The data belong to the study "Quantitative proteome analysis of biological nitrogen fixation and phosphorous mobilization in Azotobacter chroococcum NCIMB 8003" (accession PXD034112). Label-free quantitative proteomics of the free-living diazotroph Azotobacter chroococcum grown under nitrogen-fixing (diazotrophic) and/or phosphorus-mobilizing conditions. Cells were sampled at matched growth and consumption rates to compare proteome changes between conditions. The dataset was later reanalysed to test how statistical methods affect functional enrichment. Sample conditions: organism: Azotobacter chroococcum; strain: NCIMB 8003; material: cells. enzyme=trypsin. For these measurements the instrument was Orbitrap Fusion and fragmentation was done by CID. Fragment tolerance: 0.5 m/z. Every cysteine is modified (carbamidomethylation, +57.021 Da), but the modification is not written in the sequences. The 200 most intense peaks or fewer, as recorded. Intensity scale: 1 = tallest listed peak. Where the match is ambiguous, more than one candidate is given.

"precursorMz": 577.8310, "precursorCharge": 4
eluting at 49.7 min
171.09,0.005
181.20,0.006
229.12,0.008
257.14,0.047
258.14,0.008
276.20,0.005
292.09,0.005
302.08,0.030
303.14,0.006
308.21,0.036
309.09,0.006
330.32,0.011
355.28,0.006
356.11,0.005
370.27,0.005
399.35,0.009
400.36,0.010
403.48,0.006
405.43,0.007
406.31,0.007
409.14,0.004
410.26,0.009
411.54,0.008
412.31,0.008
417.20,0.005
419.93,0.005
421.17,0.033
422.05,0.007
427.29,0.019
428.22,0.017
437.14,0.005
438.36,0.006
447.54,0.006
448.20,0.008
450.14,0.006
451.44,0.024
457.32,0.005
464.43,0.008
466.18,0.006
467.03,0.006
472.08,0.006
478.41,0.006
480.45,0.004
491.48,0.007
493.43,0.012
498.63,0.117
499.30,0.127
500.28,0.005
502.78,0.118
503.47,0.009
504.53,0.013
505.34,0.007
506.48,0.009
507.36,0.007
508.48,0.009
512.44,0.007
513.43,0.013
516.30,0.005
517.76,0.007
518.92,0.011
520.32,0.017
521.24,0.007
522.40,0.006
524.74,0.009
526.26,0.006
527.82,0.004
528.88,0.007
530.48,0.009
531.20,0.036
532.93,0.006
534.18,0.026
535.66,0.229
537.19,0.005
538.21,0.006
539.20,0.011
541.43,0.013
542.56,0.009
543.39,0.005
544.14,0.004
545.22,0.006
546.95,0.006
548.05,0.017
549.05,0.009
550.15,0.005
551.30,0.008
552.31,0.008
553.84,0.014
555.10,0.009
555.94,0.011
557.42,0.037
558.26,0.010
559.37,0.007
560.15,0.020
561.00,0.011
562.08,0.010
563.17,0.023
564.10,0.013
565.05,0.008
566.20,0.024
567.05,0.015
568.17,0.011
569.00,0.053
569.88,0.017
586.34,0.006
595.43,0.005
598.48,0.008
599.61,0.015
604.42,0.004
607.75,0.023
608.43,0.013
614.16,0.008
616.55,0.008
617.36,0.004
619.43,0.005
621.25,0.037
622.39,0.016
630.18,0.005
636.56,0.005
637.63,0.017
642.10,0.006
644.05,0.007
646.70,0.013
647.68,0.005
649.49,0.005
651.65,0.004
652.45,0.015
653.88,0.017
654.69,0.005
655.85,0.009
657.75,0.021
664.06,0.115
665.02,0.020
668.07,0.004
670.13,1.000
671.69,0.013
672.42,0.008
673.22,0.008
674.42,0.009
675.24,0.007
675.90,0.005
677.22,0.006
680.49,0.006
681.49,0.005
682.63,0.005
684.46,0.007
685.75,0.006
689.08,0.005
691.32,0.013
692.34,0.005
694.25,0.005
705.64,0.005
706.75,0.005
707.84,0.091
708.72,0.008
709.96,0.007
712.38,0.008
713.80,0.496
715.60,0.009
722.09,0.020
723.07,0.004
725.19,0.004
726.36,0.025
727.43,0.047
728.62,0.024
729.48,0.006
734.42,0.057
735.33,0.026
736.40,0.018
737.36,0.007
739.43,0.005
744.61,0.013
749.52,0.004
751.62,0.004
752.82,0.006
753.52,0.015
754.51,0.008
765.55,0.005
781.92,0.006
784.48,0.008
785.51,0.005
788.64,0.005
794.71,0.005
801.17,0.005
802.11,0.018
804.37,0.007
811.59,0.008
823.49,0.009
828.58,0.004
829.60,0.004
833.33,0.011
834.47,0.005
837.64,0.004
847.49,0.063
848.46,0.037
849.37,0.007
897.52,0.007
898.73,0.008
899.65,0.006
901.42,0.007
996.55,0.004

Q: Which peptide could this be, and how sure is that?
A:
1) GLMPNPKVGTVTPDVATAVKNAK | 99%

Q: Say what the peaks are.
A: {"302.08": "b3", "451.44": "y9^2", "498.63": "b10^2", "557.42": "y11^2", "607.75": "y12^2", "664.06": "y20-18^3 or y20-17^3", "670.13": "y20^3", "707.84": "y14^2", "713.80": "y21^3", "727.43": "y15-18^2"}

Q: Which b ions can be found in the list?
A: b3 and b10.

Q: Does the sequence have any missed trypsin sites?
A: Missed cleavage count: 2; located after K7 and K20.